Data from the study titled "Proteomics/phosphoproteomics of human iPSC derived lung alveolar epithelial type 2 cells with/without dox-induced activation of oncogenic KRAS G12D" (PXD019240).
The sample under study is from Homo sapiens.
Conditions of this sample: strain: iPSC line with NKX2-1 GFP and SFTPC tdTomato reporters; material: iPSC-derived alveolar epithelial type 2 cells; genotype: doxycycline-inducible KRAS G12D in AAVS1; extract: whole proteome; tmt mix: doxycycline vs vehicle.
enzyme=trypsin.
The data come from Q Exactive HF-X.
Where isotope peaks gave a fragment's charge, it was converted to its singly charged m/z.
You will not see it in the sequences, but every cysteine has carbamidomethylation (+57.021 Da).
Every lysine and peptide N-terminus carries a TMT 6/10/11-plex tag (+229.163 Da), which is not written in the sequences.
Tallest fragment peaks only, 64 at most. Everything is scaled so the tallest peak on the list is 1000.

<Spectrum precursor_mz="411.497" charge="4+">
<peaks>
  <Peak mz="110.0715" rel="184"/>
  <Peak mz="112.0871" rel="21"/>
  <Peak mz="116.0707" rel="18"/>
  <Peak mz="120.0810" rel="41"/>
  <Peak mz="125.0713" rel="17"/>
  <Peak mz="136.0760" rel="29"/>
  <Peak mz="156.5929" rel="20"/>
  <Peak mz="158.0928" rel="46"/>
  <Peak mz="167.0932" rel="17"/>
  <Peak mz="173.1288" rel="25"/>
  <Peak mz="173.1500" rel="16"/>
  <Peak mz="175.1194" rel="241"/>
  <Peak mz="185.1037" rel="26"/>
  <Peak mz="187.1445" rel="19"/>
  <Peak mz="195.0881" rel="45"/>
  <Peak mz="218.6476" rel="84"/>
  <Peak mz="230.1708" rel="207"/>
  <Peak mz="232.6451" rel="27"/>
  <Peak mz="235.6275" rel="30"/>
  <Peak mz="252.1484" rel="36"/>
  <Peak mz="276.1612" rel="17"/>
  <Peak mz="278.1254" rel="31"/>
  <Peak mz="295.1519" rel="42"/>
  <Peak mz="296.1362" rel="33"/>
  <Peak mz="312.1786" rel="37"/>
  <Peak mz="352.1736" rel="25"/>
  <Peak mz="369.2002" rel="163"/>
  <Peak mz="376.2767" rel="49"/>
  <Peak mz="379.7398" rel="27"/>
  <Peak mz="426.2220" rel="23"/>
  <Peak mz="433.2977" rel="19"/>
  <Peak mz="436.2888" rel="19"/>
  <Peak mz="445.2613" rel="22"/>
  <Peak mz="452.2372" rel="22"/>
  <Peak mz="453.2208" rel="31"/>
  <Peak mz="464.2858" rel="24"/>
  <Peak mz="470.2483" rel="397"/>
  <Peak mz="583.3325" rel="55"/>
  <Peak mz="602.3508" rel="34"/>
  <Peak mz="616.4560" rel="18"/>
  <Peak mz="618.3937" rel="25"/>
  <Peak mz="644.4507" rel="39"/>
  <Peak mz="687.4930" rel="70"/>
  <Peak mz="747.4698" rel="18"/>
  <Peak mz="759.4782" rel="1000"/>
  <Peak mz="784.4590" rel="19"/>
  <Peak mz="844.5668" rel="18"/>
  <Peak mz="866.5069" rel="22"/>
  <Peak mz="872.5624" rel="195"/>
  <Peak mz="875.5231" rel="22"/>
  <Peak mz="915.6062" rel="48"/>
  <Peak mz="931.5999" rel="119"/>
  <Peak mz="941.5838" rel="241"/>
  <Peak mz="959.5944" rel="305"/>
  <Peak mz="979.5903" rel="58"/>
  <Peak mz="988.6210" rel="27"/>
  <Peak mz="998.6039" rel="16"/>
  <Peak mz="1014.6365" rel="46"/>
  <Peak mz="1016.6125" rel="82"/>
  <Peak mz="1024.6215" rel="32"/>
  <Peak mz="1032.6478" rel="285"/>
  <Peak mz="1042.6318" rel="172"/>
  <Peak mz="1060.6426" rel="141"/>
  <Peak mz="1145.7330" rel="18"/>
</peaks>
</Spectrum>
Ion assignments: y1 +R (175.1194), y2 +H (312.1786), y2²⁺ (156.5929), y3 +G (369.2002), y3²⁺ (185.1037), y4 +T (470.2483), y4²⁺ (235.6275), y5 +I (583.3325), b2 +GK (644.4507), b3 +D (759.4782), b4 +I (872.5624), b5 +S (959.5944), b6 +T (1060.6426), y1-NH3 (158.0928), y2-NH3 (295.1519), y3-NH3 (352.1736), y4-H2O (452.2372), y4-NH3 (453.2208), b5-H2O (941.5838), b6-H2O (1042.6318), a2 (616.4560), a4 (844.5668), a5 (931.5999), a6 (1032.6478), int. GH-CO (167.0932), int. GH (195.0881), int. TGH-H2O (278.1254), int. TGH (296.1362), H immonium (110.0715), R-NH3 immonium (112.0871), tag ion (230.1708)
Best match: GKDISTITGHR
Confidence: firm, 99%
Runners-up: none found
Mods: only the fixed ones
Chemical formula: C65[13C]8H125N19[15N]2O21
Calculated monoisotopic mass: 1641.9568 Da
Intensity explained: 80%
Backbone bonds with an ion: 9 of 10
Protein: Remodeling and spacing factor 1 (RSF1, Q96T23)
Location: 1049-1059
Organism: Homo sapiens
Measured neutral mass: 1641.959 Da
Residues the ladder does not order: G1-K2